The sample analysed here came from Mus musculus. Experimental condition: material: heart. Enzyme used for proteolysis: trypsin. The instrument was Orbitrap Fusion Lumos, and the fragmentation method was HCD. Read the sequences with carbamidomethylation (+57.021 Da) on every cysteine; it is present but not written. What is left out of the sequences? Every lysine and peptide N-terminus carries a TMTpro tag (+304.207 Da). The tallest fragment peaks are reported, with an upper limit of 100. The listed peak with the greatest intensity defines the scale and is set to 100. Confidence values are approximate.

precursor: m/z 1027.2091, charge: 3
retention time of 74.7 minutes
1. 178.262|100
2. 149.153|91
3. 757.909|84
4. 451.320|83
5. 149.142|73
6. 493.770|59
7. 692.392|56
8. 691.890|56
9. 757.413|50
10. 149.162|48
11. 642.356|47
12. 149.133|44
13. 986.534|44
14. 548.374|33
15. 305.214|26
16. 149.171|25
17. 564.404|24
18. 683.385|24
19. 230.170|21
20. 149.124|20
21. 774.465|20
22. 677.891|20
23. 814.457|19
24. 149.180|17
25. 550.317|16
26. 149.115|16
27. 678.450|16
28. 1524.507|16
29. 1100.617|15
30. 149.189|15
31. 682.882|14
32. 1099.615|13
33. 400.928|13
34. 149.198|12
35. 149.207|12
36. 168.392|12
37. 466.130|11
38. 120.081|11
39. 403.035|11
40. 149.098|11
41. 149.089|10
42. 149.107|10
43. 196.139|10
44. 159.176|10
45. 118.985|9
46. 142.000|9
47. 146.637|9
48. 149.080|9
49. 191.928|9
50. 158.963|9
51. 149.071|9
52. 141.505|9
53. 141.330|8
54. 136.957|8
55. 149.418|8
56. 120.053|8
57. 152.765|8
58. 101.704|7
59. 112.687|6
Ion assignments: y1 +K 451.320, y2 +L 564.404, y3 +N 678.450, b7 986.534, b7²⁺ 493.770, b8 +L 1099.615, b8²⁺ 550.317, b10²⁺ +PS 642.356, b11²⁺ +V 691.890, b12²⁺ +M 757.413, b11-H2O²⁺ 682.882, b11-NH3²⁺ 683.385, whole tag 305.214, b11²⁺ 13C 692.392, b12²⁺ 13C 757.909, b8 13C 1100.617
Assignment: GRPNAADLPSVMLLNGDCSENLK (highly likely, 90%)
Precursor error: -1.1 ppm | Intensity explained: 43% | Backbone bonds with an ion: 8 of 22 | Protein match: Clustered mitochondria protein homolog (Cluh, A0A0R4J140) | Protein positions: 28-50 | Stretches of unproven order: G1-D7, P9-S10, L13-E20